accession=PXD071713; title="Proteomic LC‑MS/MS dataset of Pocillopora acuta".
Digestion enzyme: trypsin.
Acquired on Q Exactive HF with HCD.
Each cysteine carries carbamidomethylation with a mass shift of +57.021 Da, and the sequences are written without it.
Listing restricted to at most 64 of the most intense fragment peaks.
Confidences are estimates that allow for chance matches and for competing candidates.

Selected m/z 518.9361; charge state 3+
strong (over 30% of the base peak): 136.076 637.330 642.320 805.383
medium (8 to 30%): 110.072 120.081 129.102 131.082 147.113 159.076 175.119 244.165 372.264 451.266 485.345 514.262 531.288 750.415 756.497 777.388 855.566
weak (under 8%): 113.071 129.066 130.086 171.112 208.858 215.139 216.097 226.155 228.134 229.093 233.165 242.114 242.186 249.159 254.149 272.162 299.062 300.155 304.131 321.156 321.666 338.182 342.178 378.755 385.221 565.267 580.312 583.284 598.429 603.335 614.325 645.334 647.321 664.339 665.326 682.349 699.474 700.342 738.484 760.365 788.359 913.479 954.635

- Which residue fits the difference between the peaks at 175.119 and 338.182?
  The interval measures 163.063 and matches tyrosine (Y), residue mass 163.063.

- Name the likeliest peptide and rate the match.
  * REVEQYIGELYR (prob. 0.99)

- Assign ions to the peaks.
  136.076 (imm. Y), 171.112 (int. IG), 175.119 (y1), 300.155 (int. IGE), 321.156 (y2-17), 321.666 (b5^2), 338.182 (y2), 385.221 (b3), 451.266 (y3), 514.262 (b4), 580.312 (y4), 614.325 (a5), 637.330 (y5), 642.320 (b5), 750.415 (y6), 777.388 (a6), 788.359 (b6-17), 805.383 (b6), 913.479 (y7)